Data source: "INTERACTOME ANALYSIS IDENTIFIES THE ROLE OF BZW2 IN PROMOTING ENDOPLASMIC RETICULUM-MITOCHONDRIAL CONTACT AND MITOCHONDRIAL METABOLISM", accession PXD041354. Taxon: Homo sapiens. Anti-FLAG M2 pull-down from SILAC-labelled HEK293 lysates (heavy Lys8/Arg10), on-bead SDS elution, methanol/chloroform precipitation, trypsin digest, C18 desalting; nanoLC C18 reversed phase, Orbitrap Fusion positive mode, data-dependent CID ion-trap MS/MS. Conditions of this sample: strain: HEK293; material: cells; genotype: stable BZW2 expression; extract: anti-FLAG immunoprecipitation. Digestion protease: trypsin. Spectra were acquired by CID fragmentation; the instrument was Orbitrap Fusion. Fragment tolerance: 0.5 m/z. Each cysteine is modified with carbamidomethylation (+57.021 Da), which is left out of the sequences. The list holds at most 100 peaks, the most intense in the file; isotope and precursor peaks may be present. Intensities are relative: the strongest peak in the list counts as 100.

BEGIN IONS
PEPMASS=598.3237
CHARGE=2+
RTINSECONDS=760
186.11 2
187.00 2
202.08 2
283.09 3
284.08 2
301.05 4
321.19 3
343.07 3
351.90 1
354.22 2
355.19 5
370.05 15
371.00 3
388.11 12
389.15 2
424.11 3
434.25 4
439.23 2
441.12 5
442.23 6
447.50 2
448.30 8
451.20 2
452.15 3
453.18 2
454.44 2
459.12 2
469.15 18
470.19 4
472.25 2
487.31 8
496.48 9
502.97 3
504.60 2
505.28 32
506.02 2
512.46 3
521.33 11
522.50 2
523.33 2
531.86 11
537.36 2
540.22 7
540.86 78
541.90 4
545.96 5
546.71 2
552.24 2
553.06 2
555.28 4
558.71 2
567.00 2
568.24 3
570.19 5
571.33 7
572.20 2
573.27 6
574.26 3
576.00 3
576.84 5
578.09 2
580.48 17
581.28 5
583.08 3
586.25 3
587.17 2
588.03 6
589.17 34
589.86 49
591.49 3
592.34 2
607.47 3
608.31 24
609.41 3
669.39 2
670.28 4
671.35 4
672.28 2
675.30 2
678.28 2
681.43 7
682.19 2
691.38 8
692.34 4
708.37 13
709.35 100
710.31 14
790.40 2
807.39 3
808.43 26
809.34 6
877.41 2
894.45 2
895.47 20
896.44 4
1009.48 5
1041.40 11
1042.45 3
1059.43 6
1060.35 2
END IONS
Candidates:
1. DANSVTSSLR(+10.01)K(+8.01) (prob. 99%)
Molecular formula: C35[13C]12H84N10[15N]6O19 | Calculated mass: 1194.6323 Da | Precursor error: +0.4 ppm | Explained intensity: 63% | Bonds covered: 10 of 10
Assignments: 709.35 [y6], 540.86 [y10^2], 589.17 [precursor-18^2], 505.28 [y9^2], 808.43 [y7], 608.31 [y5], 895.47 [y8], 469.15 [b5-18], 370.05 [b4-18], 710.31 [y6 M+1], 388.11 [b4], 521.33 [y4], 1041.40 [b10], 531.86 [y10-18^2], 496.48 [y9-18^2], 448.30 [y8^2], 691.38 [y6-18], 809.34 [y7 M+1], 1009.48 [y9], 570.19 [b6-18], 434.25 [y3], 301.05 [b3], 896.44 [y8 M+1], 321.19 [y2], 283.09 [b3-18], 1042.45 [b10 M+1], 609.41 [y5 M+1], 522.50 [y4 M+1], 790.40 [y7-18], 877.41 [y8-18], 187.00 [b2], 389.15 [b4 M+1]